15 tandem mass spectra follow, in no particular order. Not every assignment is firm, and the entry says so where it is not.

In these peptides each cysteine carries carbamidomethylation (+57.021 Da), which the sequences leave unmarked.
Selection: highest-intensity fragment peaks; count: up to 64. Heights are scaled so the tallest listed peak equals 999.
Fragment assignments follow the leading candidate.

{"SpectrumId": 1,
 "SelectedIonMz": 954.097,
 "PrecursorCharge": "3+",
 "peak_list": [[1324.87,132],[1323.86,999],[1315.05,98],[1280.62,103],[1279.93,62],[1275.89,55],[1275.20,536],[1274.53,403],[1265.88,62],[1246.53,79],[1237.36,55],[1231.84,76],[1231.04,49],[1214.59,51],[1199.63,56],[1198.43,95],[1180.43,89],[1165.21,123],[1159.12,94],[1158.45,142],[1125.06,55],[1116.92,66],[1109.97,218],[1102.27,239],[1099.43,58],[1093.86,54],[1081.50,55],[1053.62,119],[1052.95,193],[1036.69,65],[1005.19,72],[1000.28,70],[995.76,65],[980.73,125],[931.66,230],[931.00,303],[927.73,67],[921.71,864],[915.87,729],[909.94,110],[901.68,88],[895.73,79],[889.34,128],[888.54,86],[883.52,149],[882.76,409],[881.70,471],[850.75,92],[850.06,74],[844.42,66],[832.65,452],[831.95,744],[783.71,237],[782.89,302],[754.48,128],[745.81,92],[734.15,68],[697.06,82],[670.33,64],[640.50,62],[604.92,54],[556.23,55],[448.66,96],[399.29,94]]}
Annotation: 1323.86 -> y23++ | 921.71 -> p-H3PO4+++ | 831.95 -> y14++ | 881.70 -> y15++ | 832.65 -> y15-H3PO4++ | 1274.53 -> y23-H3PO4++ | 931.00 -> y16++ | 782.89 -> y14-H3PO4++ or y21-H3PO4+++ | 1102.27 -> y19++ | 1052.95 -> y19-H3PO4++ | 1158.45 -> y20++ or b21-H2O++ | 754.48 -> y13-H3PO4++ or b7-H2O | 980.73 -> y17++ | 1198.43 -> b11 | 399.29 -> b4-H2O | 745.81 -> y12++ | 697.06 -> y12-H3PO4++ or y18+++ | 1246.53 -> b23-H3PO4++ | 844.42 -> b16++ | 1279.93 -> y22++ | 1099.43 -> b10 | 1199.63 -> b11 M+1 | 1081.50 -> b10-H2O | 1231.04 -> y22-H3PO4++
Candidates: {"TLSDQLNEVVVGDSDDVVS[Phospho]S[Phospho]NVRPR": "75%", "TLSDQLNEVVVGDS[Phospho]DDVVS[Phospho]SNVRPR": "5%", "TLSDQLNEVVVGDS[Phospho]DDVVSS[Phospho]NVRPR": "5%"}
The peaks do not settle the modification site.

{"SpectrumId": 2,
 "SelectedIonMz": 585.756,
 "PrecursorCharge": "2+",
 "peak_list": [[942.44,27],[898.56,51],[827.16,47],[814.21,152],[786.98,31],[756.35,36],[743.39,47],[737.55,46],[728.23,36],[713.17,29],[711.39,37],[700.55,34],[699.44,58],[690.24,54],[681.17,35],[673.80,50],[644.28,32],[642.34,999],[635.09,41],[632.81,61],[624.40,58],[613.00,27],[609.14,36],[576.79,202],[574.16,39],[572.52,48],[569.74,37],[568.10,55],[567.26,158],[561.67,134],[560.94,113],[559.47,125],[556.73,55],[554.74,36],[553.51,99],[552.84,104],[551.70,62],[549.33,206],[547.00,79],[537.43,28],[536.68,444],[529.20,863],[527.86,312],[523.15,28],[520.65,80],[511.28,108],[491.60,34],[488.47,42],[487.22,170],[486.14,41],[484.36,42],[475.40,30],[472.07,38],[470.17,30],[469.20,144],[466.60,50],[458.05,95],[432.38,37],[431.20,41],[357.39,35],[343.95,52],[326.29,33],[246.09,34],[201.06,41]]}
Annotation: 642.34 -> y6 or b6 | 529.20 -> y5 | 536.68 -> p-H3PO4++ | 576.79 -> p-H2O++ | 814.21 -> y8 | 511.28 -> b5-H2O | 458.05 -> b4 | 699.44 -> b7 | 343.95 -> y3 | 898.56 -> b9 | 431.20 -> y5-H3PO4 | 201.06 -> a2 | 472.07 -> y4 | 246.09 -> y3-H3PO4 | 700.55 -> b7 M+1 | 713.17 -> y7 | 942.44 -> y9
Candidates: {"DIQTALGQAS[Phospho]S": "98%"}
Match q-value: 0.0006

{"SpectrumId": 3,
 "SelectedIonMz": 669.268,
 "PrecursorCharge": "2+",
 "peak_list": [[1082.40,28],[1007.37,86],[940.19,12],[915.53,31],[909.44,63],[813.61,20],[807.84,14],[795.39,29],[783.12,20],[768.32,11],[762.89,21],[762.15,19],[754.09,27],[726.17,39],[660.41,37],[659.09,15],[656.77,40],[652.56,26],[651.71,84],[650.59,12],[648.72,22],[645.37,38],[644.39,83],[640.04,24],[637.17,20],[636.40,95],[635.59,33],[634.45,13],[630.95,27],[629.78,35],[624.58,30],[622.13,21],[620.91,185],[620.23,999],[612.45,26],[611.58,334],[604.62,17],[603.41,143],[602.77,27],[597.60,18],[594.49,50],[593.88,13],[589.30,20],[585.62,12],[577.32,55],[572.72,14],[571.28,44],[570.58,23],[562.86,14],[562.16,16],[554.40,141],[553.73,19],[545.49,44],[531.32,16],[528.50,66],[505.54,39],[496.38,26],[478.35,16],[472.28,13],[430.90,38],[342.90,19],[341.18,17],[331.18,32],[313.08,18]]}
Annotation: 620.23 -> p-H3PO4++ | 603.41 -> b10++ | 554.40 -> b10-H3PO4++ | 1007.37 -> b8 | 909.44 -> b8-H3PO4 | 577.32 -> y9++ | 726.17 -> b6 | 660.41 -> p-H2O++ | 331.18 -> y3 | 915.53 -> y7 | 795.39 -> b7-H3PO4 | 1082.40 -> y8 | 472.28 -> b5-H3PO4
Candidates: {"ALAS[Phospho]FRS[Phospho]NPTN": "99%"}
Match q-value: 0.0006

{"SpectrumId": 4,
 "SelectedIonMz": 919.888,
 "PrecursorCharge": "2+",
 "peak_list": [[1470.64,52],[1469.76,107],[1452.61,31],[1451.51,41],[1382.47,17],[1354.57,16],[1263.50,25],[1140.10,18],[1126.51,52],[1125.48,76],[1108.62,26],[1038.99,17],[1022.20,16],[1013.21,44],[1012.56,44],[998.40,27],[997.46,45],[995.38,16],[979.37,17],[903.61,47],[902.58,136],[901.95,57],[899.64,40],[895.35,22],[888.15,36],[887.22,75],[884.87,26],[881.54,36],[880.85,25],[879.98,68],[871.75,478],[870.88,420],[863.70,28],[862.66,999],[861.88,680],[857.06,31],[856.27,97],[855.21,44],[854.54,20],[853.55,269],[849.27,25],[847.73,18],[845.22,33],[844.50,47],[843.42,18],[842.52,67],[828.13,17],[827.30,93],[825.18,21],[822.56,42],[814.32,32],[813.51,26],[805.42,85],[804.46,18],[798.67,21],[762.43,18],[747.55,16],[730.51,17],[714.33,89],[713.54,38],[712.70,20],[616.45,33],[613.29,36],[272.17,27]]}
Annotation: 862.66 -> y15++ | 870.88 -> p-H3PO4++ | 853.55 -> y15-H2O++ | 1469.76 -> b14-H3PO4 | 827.30 -> y7 | 714.33 -> y6 | 805.42 -> y14++ | 1125.48 -> b10 | 842.52 -> y8-H3PO4 | 1470.64 -> b14-H3PO4 M+1 | 997.46 -> y9 | 1012.56 -> b9 | 899.64 -> y9-H3PO4 | 613.29 -> y5 | 616.45 -> y6-H3PO4 | 814.32 -> a7 | 998.40 -> y9 M+1 | 272.17 -> y2 | 813.51 -> y15-H3PO4++ | 1263.50 -> y11 | 825.18 -> b7-NH3 | 843.42 -> y8-H3PO4 M+1 | 828.13 -> y7 M+1
Candidates: {"DNSVCHEGIITSSS[Phospho]PR": "60%", "DNSVCHEGIITS[Phospho]SSPR": "20%", "DNSVCHEGIITSS[Phospho]SPR": "15%"}
The peaks do not settle the modification site.

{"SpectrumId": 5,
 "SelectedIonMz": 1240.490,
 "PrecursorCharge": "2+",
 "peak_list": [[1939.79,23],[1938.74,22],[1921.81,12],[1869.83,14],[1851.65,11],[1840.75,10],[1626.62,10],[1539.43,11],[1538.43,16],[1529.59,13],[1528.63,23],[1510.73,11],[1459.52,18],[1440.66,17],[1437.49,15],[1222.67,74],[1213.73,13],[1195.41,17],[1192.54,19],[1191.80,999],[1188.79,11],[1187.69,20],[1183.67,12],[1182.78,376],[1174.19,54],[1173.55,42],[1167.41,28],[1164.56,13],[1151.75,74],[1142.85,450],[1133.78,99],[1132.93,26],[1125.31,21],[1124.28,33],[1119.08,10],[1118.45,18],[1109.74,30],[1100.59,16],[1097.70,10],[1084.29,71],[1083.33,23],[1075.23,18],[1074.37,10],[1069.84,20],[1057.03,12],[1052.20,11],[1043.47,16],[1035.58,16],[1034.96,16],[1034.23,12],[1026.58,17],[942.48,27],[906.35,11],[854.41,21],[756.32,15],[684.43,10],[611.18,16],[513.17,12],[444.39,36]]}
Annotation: 1191.80 -> p-H3PO4++ | 444.39 -> y4 | 1124.28 -> y21-H2O++ | 942.48 -> b8 | 1132.93 -> y21++ | 1939.79 -> b19-H3PO4 M+1 | 1083.33 -> b21-H3PO4++ | 1528.63 -> b15-H3PO4 | 1938.74 -> b19-H3PO4 | 854.41 -> y8 | 1187.69 -> b11 | 1440.66 -> y15-H3PO4 | 1869.83 -> b18 | 1529.59 -> b15-H3PO4 M+1 | 1188.79 -> b11 M+1
Candidates: {"SKPIEEEETGSGS[Phospho]QSGGES[Phospho]PEAK": "50%", "SKPIEEEETGSGSQS[Phospho]GGES[Phospho]PEAK": "30%", "SKPIEEEETGS[Phospho]GSQSGGES[Phospho]PEAK": "15%"}
The peaks do not settle the modification site.

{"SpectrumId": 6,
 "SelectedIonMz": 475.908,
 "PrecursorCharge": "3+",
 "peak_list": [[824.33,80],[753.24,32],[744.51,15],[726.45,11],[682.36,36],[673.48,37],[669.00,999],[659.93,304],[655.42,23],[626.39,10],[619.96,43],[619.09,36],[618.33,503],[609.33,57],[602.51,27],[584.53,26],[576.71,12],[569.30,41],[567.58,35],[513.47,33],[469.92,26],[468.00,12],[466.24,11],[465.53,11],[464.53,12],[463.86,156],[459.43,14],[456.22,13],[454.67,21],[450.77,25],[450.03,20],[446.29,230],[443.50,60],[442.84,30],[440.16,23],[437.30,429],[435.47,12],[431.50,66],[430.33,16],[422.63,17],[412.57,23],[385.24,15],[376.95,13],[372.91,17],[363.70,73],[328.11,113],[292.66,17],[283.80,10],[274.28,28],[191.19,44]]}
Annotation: 669.00 -> b13++ | 618.33 -> b12++ | 659.93 -> b13-H2O++ | 446.29 -> b13+++ | 328.11 -> b7-H3PO4++ or y7-H2O++ | 824.33 -> b8 | 191.19 -> y2 | 619.96 -> b13-H3PO4++ | 673.48 -> y7 | 682.36 -> b6 | 513.47 -> b5-H3PO4 | 753.24 -> b7 | 442.84 -> y10-H3PO4++ | 602.51 -> y6
Candidates: {"SRLSS[Phospho]AAAKPSVTA": "40%", "SRLS[Phospho]SAAAKPSVTA": "25%", "S[Phospho]RLSSAAAKPSVTA": "25%", "SRLSSAAAKPS[Phospho]VTA": "5%"}
The peaks do not settle the modification site.

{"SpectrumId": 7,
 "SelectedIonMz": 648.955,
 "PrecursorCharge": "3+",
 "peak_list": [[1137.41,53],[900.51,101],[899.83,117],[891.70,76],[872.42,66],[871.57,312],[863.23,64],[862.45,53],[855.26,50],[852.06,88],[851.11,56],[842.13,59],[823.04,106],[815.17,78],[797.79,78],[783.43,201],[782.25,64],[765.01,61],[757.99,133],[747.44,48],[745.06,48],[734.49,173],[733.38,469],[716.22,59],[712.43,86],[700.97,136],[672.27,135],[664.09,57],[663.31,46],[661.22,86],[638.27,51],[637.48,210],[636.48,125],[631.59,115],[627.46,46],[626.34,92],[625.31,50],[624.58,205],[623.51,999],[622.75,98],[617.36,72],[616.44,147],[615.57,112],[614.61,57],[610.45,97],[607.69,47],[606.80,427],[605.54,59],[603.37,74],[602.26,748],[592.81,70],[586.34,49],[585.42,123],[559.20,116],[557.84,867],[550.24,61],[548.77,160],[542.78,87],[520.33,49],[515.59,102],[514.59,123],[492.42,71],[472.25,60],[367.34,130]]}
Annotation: 623.51 -> b11-H3PO4++ | 557.84 -> b10-H3PO4++ | 602.26 -> y6 | 733.38 -> y7 | 606.80 -> b10++ | 871.57 -> b15++ | 734.49 -> y7 M+1 | 616.44 -> p-H3PO4+++ | 700.97 -> b12++ | 672.27 -> b11++ | 757.99 -> b13++ | 367.34 -> y7++ | 899.83 -> b16++ or y16-H2O++ | 661.22 -> y12++ | 603.37 -> y6 M+1 | 550.24 -> b9++ | 851.11 -> b16-H3PO4++ | 625.31 -> b5
Candidates: {"KQNSS[Phospho]PFDDLMGNNLGK": "70%", "KQNS[Phospho]SPFDDLMGNNLGK": "25%"}
The peaks do not settle the modification site.

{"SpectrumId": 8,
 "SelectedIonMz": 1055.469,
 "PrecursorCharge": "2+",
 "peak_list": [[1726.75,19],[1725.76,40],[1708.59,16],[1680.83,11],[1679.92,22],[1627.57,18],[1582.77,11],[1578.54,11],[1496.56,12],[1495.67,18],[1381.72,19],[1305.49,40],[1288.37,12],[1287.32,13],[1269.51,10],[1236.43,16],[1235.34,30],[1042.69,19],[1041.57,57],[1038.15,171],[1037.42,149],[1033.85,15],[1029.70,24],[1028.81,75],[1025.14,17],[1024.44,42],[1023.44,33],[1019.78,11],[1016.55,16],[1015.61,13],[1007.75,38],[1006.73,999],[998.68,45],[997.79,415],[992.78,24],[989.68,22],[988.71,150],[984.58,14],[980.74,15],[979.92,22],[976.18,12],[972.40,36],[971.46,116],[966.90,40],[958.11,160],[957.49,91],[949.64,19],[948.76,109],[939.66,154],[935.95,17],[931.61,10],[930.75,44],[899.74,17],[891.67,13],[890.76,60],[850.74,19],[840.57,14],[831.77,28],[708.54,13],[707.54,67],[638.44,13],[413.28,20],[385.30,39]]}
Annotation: 1006.73 -> p-H3PO4++ | 939.66 -> b17-H2O++ | 971.46 -> b8-H3PO4 | 707.54 -> b6-H3PO4 | 1024.44 -> y11-NH3 | 1305.49 -> y13 | 1725.76 -> y16 | 385.30 -> b3 | 972.40 -> b8-H3PO4 M+1 | 1023.44 -> y11-H2O | 1235.34 -> b10-H2O | 1679.92 -> b15-H2O | 413.28 -> y4 | 1726.75 -> y16 M+1 | 708.54 -> b6-H3PO4 M+1
Candidates: {"RVEPRS[Phospho]PS[Phospho]PSGANTTPTPV": "65%", "RVEPRS[Phospho]PSPS[Phospho]GANTTPTPV": "10%", "RVEPRS[Phospho]PSPSGANTT[Phospho]PTPV": "5%"}
The peaks do not settle the modification site.

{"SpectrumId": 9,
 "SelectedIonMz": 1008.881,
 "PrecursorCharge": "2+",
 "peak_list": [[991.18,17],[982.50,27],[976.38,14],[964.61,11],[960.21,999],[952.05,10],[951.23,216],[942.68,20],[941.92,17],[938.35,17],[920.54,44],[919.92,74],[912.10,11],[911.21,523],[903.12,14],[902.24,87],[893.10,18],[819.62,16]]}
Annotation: 960.21 -> p-H3PO4++ | 982.50 -> y8
Candidates: {"SYES[Phospho]DDEEPRKS[Phospho]TGTR": "15%", "S[Phospho]YESDDEEPRKS[Phospho]TGTR": "10%", "SYES[Phospho]DDEEPRKSTGT[Phospho]R": "5%", "SYES[Phospho]DDEEPRKST[Phospho]GTR": "5%"}
The peaks do not settle the modification site.

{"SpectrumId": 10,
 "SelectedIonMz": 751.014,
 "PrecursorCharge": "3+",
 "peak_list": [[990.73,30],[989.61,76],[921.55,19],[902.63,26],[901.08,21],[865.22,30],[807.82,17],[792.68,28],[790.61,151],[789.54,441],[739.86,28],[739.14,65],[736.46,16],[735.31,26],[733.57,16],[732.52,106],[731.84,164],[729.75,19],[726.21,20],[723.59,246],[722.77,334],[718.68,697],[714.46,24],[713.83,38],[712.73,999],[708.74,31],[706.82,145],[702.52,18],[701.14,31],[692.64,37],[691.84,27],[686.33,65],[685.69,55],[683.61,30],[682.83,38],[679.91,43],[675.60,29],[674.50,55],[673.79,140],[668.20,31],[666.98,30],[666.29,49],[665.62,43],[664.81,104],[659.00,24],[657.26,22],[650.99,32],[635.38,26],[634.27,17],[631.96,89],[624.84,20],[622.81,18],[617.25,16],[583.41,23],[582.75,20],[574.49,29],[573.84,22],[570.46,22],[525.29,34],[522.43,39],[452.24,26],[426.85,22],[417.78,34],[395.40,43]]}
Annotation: 718.68 -> p-H3PO4+++ | 789.54 -> y7 | 790.61 -> y7 M+1 | 631.96 -> b10++ | 989.61 -> y9 | 522.43 -> y4 | 525.29 -> b9-H3PO4++ | 990.73 -> y9 M+1 | 635.38 -> y5 | 902.63 -> y8 | 570.46 -> b5-H3PO4 | 582.75 -> b10-H3PO4++ | 921.55 -> b8-H3PO4
Candidates: {"STRRS[Phospho]PS[Phospho]SQDSLPGIALYR": "35%", "STRRS[Phospho]PSS[Phospho]QDSLPGIALYR": "20%", "S[Phospho]TRRS[Phospho]PSSQDSLPGIALYR": "15%", "S[Phospho]TRRSPS[Phospho]SQDSLPGIALYR": "10%"}
The peaks do not settle the modification site.

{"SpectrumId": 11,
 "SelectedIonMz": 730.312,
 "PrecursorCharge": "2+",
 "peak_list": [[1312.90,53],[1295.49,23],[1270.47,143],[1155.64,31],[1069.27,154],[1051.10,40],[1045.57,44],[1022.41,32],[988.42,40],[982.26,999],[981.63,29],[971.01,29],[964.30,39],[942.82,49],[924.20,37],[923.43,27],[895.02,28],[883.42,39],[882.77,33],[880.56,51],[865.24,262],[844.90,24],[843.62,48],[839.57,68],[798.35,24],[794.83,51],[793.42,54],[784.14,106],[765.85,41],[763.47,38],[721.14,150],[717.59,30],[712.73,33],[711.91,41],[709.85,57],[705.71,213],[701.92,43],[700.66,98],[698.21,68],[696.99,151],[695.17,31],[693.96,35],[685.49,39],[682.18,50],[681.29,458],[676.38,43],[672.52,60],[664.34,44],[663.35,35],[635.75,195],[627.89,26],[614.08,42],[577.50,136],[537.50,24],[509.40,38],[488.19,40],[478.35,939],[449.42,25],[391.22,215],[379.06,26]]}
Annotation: 982.26 -> b8 | 478.35 -> y4 | 681.29 -> p-H3PO4++ | 865.24 -> b7-H2O | 391.22 -> y3 | 635.75 -> y11++ | 1069.27 -> b9 | 696.99 -> b5 | 721.14 -> p-H2O++ | 1270.47 -> y11 | 577.50 -> y5 | 784.14 -> b6 | 676.38 -> y6 | 988.42 -> y9 | 964.30 -> b8-H2O | 763.47 -> y7 | 1295.49 -> b11-H2O
Candidates: {"[Acetyl]-M[Oxidation]DS[Phospho]PQSVVSPFK": "99%"}

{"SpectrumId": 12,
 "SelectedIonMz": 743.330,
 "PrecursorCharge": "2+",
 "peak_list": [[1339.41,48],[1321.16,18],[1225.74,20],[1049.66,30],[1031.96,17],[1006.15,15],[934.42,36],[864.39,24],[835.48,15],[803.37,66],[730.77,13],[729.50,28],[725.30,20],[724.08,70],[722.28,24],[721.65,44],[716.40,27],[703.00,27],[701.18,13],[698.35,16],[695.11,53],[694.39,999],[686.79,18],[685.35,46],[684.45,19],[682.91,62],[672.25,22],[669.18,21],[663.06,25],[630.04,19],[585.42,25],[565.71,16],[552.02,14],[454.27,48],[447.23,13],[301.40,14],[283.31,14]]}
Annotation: 694.39 -> p-H3PO4++ | 803.37 -> y7 | 682.91 -> b6 | 454.27 -> b5-H3PO4 | 1339.41 -> b12 | 934.42 -> y8 | 1049.66 -> y9 | 716.40 -> y6 | 672.25 -> b7-H3PO4
Candidates: {"[Acetyl]-S[Phospho]GGLDMSLDDIIK": "90%"}
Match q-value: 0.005

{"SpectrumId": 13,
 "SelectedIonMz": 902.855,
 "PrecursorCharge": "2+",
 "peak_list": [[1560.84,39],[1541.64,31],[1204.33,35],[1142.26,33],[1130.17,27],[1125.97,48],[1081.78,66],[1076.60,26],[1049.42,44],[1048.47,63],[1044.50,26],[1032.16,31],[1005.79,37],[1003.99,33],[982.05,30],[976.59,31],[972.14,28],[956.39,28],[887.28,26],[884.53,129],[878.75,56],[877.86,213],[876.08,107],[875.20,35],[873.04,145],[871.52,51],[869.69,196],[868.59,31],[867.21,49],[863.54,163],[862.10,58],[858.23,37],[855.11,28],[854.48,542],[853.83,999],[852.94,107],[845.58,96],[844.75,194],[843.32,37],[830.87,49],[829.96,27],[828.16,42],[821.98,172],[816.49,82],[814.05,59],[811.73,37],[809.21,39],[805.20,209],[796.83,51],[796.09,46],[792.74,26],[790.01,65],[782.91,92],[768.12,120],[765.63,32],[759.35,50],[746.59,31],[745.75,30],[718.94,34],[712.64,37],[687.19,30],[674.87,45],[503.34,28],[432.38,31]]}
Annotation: 853.83 -> p-H3PO4++ | 768.12 -> y14-H3PO4++ | 674.87 -> y12-H3PO4++ | 1204.33 -> b11-H3PO4 | 1541.64 -> b14-H2O | 432.38 -> y4 | 503.34 -> y5
Candidates: {"TAGES[Phospho]DHS[Phospho]DLEASVVK": "85%"}

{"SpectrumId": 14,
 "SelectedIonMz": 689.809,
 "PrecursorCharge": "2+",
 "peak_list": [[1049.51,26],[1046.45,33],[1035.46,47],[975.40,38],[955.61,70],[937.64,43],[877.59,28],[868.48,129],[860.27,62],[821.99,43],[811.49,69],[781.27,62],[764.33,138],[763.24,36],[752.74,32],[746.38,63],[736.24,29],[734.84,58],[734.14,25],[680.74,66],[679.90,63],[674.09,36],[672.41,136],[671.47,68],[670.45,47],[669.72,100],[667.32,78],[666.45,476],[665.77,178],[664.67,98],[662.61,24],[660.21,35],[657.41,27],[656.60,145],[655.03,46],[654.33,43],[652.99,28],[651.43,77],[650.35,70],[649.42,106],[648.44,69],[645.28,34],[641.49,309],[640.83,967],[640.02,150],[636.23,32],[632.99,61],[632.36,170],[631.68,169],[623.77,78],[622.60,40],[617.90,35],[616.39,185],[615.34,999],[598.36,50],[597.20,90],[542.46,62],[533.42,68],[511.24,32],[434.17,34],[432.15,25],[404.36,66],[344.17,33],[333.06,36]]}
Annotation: 615.34 -> y6 | 640.83 -> p-H3PO4++ | 666.45 -> b8-H3PO4 | 616.39 -> y6 M+1 | 764.33 -> b8 | 868.48 -> y9 | 597.20 -> y6-H2O or y13-H3PO4++ | 667.32 -> b8-H3PO4 M+1 | 811.49 -> y8 | 404.36 -> y4 | 746.38 -> b8-H2O | 1035.46 -> y10 | 937.64 -> y10-H3PO4 | 975.40 -> b10 | 333.06 -> y3 | 344.17 -> b4 | 1046.45 -> b11 | 511.24 -> b5 | 877.59 -> b10-H3PO4 | 1049.51 -> b12-H3PO4
Candidates: {"SGAQS[Phospho]GPVPNATGR": "95%"}

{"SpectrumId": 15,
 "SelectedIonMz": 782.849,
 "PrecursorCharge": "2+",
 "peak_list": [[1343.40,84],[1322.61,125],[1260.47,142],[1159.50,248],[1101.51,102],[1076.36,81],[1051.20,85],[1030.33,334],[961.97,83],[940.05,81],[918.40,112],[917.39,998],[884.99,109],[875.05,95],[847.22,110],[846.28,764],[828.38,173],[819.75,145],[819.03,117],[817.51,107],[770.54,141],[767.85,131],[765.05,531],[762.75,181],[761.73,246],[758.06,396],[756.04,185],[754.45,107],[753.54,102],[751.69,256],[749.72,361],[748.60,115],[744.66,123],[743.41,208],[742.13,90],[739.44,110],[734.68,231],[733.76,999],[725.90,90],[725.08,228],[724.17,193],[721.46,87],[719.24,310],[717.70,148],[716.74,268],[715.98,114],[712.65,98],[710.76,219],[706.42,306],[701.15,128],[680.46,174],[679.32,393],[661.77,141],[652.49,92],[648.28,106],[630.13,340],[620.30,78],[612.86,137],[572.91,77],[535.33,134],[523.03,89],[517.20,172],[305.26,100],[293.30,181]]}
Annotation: 733.76 -> p-H3PO4++ | 917.39 -> y8 | 846.28 -> y7 | 679.32 -> y6 | 1030.33 -> y9 | 719.24 -> b6 | 1159.50 -> y10 | 680.46 -> y6 M+1 | 517.20 -> b4-H2O | 1260.47 -> b10 | 661.77 -> y11++ | 612.86 -> y11-H3PO4++ | 535.33 -> b4 | 1322.61 -> y11 | 918.40 -> y8 M+1 | 847.22 -> y7 M+1 | 648.28 -> b5 | 305.26 -> y3 | 620.30 -> a5
Candidates: {"ELYEIAS[Phospho]PNYTGK": "99%"}
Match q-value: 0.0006

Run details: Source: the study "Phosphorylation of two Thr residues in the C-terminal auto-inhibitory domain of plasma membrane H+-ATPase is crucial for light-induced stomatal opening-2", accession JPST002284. The biological source of the sample is Arabidopsis thaliana. Phosphoproteome analysis of Arabidopsis guard cell protoplasts from wild type and phot1-5 phot2-1 mutant, kept under red light with or without a blue light pulse. The aim is to find which H+-ATPase sites are phosphorylated in response to blue light in a phototropin-dependent way. Guard cell protoplasts, TCA precipitation, urea lysis, reduction/alkylation, Lys-C/trypsin digestion, HAMMOC titania phosphopeptide enrichment, nanoLC C18 (80 min gradient), LTQ-Orbitrap DDA. The protease here was trypsin. The experiment used LTQ Orbitrap as its mass spectrometer. Fragment tolerance: 0.5 m/z.